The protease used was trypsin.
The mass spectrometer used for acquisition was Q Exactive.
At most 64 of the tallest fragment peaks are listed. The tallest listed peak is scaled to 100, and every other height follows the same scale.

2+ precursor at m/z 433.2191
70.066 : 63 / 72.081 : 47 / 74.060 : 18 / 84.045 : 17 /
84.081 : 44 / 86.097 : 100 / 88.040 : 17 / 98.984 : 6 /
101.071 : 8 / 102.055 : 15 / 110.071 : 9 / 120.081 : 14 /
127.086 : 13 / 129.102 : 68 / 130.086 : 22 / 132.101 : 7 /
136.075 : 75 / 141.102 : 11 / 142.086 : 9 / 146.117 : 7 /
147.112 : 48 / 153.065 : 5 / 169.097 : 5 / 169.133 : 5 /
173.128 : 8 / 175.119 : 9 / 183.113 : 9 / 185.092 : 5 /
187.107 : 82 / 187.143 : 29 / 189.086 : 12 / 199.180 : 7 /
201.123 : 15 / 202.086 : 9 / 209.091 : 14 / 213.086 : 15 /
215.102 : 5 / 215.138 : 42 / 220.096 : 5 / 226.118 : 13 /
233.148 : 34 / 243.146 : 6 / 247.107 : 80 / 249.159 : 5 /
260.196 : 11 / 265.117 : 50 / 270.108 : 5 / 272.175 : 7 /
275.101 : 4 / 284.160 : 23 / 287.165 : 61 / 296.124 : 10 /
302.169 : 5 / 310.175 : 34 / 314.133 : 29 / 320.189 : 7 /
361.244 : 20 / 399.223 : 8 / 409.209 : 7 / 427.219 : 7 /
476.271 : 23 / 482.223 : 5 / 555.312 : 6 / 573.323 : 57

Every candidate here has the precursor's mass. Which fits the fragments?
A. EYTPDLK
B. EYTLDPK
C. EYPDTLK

C fits best.

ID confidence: firm, 99%
Peak assignments:
imm(L/I) 86.097
imm(Y) 136.075
y1-H2O 129.102
imm(P) 70.066
y5++ 287.165
y5 573.323
a2 265.117
y1 147.112
imm(K-NH3) 84.081
PDT internal 314.133
y4 476.271
y1-NH3 130.086
y3 361.244
imm(T) 74.060
imm(D) 88.040
imm(E-H2O) 84.045
a1 102.055
y2 260.196
PDT-H2O internal 296.124
PDTL internal 427.219
y5-H2O 555.312
b2-H2O 275.101